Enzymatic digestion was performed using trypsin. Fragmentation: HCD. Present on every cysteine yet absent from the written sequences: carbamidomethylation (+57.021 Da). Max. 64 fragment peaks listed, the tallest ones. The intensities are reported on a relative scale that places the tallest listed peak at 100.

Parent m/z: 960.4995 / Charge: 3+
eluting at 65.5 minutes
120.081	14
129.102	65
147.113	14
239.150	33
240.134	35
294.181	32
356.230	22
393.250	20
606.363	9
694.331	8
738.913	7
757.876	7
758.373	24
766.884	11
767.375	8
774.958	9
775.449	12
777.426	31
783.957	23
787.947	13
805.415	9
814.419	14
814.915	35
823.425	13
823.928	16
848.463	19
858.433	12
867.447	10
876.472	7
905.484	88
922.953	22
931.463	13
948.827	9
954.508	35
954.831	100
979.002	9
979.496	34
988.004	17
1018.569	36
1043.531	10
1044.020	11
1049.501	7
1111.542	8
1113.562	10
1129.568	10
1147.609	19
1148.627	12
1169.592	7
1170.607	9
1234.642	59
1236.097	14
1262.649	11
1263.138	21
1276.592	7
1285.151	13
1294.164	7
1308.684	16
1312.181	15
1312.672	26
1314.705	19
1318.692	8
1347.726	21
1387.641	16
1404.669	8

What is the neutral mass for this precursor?
The calculation (m/z − 1.00728) × 3 returns 2878.477 Da.

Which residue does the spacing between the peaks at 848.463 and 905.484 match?
The gap comes to 57.021. The residue that fits is glycine (G), residue mass 57.021.

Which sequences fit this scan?
QKVGELKDDDFEKISELGAGNGGVVFK (99%)

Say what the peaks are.
147.113 is y1 +K; 294.181 is y2 +F; 393.250 is y3 +V; 606.363 is y6 +GGV; 777.426 is y8 +GN; 848.463 is y9 +A; 905.484 is y10 +G; 1018.569 is y11 +L; 1147.609 is y12 +E; 1234.642 is y13 +S; 1347.726 is y14 +I; 876.472 is y17^2 +FEK; 1169.592 is y22^2; 356.230 is b3 +QKV; 1404.669 is b12; 766.884 is b13^2 +K; 823.425 is b14^2 +I; 931.463 is b16^2 +SE; 988.004 is b17^2 +L; 129.102 is y1-H2O; 239.150 is b2-H2O; 240.134 is b2-NH3; 120.081 is b2-H2O^2; 1387.641 is b12-NH3; 757.876 is b13-H2O^2; 758.373 is b13-NH3^2; 814.419 is b14-H2O^2; 814.915 is b14-NH3^2; 858.433 is b15-NH3^2; 922.953 is b16-NH3^2; 979.002 is b17-H2O^2; 979.496 is b17-NH3^2; 1043.531 is b19-NH3^2; 1285.151 is b25-NH3^2; 954.831 is parent-NH3^3; 823.928 is b14^2 iso1

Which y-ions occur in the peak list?
y1, y2, y3, y6, y8, y9, y10, y11, y12, y13, y14, y17 and y22.

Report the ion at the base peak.
m/z 954.831, ion parent-NH3^3, the whole peptide after loss of ammonia.